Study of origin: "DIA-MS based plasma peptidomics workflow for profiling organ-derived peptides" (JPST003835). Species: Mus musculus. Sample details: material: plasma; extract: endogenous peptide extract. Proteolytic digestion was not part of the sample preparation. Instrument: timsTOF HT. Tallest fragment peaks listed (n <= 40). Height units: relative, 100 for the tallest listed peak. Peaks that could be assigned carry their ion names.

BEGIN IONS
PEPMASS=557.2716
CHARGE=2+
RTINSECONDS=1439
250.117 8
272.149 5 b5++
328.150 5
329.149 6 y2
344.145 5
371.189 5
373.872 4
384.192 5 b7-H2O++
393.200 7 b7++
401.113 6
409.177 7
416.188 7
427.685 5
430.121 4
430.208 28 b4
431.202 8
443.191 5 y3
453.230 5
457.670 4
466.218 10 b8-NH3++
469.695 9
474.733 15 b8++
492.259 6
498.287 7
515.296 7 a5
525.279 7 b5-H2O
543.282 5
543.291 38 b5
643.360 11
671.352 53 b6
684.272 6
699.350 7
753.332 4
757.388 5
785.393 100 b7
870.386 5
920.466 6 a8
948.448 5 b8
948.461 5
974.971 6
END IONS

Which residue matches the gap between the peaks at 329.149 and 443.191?
Observed 114.042, residue mass 114.043, matched to asparagine (N).

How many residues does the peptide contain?
The peptide has 9 residues.

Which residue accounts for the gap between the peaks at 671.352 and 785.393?
The residue matching the gap of 114.041 is asparagine (N), residue mass 114.043.

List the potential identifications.
RGSELQNYF (0.99)

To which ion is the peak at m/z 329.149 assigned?
At m/z 329.149: y2, corresponding to the last 2 residues (YF), charge 1+.